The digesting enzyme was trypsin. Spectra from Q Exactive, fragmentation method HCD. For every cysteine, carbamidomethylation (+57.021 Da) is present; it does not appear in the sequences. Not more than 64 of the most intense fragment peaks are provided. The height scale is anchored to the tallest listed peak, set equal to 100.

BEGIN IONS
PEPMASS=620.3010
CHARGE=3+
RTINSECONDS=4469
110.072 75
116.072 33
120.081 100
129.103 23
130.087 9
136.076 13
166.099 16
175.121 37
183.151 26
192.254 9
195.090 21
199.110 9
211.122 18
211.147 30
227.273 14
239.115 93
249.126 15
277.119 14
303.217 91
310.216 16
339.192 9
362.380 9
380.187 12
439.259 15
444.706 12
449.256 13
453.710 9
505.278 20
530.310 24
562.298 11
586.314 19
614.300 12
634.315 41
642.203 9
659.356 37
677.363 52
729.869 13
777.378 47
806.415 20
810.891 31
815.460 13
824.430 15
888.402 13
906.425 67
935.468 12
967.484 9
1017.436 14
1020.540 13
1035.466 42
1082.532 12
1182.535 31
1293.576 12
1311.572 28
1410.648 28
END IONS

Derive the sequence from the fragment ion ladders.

Precursor m/z 620.3010, charge 3+, neutral mass 1857.881 Da.

y fragments, read from the C-terminus, starting with one water and one proton (19.018):
y1 175.121: +156.103 = R
y2 303.217: +128.096 = K
y4 505.278: +202.061 = tentatively A + M, or D + S, order unknown
y5 634.315: +129.037 = E
y6 777.378: +143.063 = E(+14.02)
y7 906.425: +129.047 = E
y8 1035.466: +129.041 = E
y9 1182.535: +147.069 = F
y10 1311.572: +129.037 = E
y11 1410.648: +99.076 = V
Subtracting the last y ion from MH+: 448.24 = residues left unassigned

b fragments, read from the N-terminus, starting with one proton (1.007):
b2 239.115: +238.108 = tentatively H + T, order unknown
b4 449.256: +210.141 = tentatively L/I + P, order unknown
b6 677.363: +228.107 = tentatively D + L/I, or E + V, or M + P, order unknown
b7 824.430: +147.067 = F
b9 1082.532: +258.102 = perhaps E + E

Reading, N- to C-terminus: <gap 238.108><gap 210.141>VEFEEE(+14.02)E<gap 202.061>KR (unresolved stretches are given as masses).

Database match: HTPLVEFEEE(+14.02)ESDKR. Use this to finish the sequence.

238.108 = HT (calculated 238.107)
210.141 = PL (calculated 210.137)
202.061 = SD (calculated 202.059)
Peptide mass: 1857.874 Da (calculated).

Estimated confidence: 0.85
Fragment ions: immonium F = 120.08; b2 = 239.12; y2 = 303.22; immonium H = 110.07; y7 = 906.43; b6 = 677.36; y6 = 777.38; y8 = 1035.47; y5 = 634.32; b6-H2O = 659.36; y1 = 175.12; y13^2+ = 810.89; y9 = 1182.54; internal PL = 211.15; y10 = 1311.57; y11 = 1410.65; internal PL-CO = 183.15; b5-H2O = 530.31; y4 = 505.28; b7-H2O = 806.42; a2 = 211.12; internal PLV = 310.22; b7 = 824.43; internal EF-CO = 249.13; internal PLVE = 439.26; y8-H2O = 1017.44; internal EF = 277.12; b4 = 449.26; y7-H2O = 888.40; precursor-H2O^3+ = 614.30; y10-H2O = 1293.58; y7-H2O^2+ = 444.71; b8-H2O = 935.47; y6-H2O^2+ = 380.19; b9 = 1082.53; internal TP = 199.11; y7^2+ = 453.71; b6^2+ = 339.19